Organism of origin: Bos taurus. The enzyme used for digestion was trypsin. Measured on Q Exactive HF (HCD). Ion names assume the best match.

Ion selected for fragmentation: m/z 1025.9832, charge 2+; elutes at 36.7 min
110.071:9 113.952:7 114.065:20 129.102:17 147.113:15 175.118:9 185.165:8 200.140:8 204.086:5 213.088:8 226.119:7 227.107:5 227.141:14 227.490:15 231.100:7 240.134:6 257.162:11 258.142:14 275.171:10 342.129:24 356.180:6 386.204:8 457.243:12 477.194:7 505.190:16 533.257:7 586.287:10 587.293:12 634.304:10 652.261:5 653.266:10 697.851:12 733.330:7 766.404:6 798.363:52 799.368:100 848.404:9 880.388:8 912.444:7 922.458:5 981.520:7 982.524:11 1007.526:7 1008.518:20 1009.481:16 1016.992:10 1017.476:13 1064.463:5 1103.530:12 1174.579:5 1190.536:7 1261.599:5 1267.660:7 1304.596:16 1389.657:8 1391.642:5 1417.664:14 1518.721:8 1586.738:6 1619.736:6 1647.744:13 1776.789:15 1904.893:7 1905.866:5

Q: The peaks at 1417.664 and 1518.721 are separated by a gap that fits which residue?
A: The step is 101.057; threonine (T) has residue mass 101.048 and matches it.

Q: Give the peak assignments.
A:
y1+ +K	147.11
y2+ +Q	275.17
y4+ +EE	533.26
y5+ +T	634.30
y11++	697.85
y14++ +GED	848.40
b2+ +(+42.01)-AL	227.14
b3+ +E	356.18
b8+	912.44
b10+ +DY	1190.54
b11+ +N	1304.60
b12+ +L	1417.66
b13+ +T	1518.72
b14+ +E	1647.74
b15+ +E	1776.79
y1-H2O+	129.10
y2-H2O+	257.16
y2-NH3+	258.14
y3-H2O+	386.20
b15-NH3++	880.39
precursor-H2O++	1016.99
precursor-NH3++	1017.48

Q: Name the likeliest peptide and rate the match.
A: (+42.01)-ALEGEDVRDYNLTEEQK (99%)

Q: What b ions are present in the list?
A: b2, b3, b8, b10, b11, b12, b13, b14 and b15.

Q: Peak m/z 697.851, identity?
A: The m/z 697.851 peak is y11++, meaning the last 11 residues (VRDYNLTEEQK), charge 2+.